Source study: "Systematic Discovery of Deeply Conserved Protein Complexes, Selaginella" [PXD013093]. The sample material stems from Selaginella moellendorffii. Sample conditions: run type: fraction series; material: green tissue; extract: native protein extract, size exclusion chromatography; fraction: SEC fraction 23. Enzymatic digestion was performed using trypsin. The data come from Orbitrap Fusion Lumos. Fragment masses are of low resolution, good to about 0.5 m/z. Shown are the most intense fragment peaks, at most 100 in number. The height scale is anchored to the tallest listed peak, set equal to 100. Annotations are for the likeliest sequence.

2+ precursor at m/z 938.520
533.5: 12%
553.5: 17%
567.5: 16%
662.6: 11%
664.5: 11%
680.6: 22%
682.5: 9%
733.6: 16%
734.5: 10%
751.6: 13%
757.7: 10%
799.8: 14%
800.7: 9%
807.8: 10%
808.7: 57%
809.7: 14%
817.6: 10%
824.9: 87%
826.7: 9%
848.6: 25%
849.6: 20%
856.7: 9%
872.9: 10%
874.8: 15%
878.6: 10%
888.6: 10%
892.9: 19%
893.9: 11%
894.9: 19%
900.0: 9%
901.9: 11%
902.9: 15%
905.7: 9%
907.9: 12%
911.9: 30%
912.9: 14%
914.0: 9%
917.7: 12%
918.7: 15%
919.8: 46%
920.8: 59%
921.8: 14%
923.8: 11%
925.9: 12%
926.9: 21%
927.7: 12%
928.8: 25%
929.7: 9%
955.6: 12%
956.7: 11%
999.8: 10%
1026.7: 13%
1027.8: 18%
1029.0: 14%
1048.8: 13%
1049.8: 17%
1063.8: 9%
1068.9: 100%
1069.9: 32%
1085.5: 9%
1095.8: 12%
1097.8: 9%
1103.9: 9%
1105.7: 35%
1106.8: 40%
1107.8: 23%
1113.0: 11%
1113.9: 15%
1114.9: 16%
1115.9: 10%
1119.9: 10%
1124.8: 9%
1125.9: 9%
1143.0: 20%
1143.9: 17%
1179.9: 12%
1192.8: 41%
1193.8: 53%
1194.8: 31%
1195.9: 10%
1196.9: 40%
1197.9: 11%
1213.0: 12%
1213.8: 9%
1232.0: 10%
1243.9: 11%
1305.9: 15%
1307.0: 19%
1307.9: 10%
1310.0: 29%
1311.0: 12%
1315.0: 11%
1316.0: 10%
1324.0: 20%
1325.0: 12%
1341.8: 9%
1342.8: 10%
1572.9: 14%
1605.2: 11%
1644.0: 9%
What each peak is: y5 = 553.5; b5 = 567.5; b6-H2O = 662.6; b6 = 680.6; y7 = 757.7; b7 = 808.7; b7 13C = 809.7; y15²⁺ = 824.9; b8 = 905.7; y10 = 1068.9; y10 13C = 1069.9; b10 = 1119.9; y11-NH3 = 1179.9; y11 = 1196.9; y11 13C = 1197.9; b12-H2O = 1305.9; y12 = 1310.0; y12 13C = 1311.0; b12 = 1324.0; b12 13C = 1325.0
Interpretation: IDPQILQPVDGFPALPR - 99%
Formula: C87H138N22O24 | Intensity explained: 30% | Cleavages seen: 7 of 16 | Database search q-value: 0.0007 | Observed mass: 1875.025 Da